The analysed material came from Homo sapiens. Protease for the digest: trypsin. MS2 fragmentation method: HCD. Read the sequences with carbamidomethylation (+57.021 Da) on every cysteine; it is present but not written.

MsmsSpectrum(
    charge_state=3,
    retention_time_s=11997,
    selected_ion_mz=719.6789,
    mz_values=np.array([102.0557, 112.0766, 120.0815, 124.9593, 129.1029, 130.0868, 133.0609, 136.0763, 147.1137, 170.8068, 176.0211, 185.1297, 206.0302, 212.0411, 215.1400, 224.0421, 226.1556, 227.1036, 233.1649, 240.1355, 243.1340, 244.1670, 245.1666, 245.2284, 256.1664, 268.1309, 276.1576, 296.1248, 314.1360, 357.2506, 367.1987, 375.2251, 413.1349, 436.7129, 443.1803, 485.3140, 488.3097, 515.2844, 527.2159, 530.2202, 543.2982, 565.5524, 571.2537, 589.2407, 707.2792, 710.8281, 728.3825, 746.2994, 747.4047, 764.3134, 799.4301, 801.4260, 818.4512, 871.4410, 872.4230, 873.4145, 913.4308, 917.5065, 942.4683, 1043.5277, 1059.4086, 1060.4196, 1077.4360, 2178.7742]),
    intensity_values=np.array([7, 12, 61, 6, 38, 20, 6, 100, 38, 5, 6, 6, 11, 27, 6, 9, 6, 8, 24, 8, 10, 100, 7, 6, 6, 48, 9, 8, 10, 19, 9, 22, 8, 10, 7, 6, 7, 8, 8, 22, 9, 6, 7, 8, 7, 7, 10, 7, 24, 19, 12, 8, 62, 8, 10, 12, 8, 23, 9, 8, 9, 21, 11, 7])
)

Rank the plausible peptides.
DPTEYTGPESYVAQMIVEK 0.99

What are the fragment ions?
147.11 [y1], 276.16 [y2], 375.23 [y3], 488.31 [y4], 747.40 [y6], 818.45 [y7], 917.51 [y8], 314.14 [b3], 443.18 [b4], 707.28 [b6], 764.31 [b7], 1077.44 [b10], 129.10 [y1-H2O], 130.09 [y1-NH3], 801.43 [y7-NH3], 913.43 [y16-H2O^2], 296.12 [b3-H2O], 746.30 [b7-H2O], 1059.41 [b10-H2O], 102.06 [imm. E], 136.08 [imm. Y]

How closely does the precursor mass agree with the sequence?
The computed m/z is 719.6734; the error is therefore +7.7 ppm.

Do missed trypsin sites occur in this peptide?
Count: 0.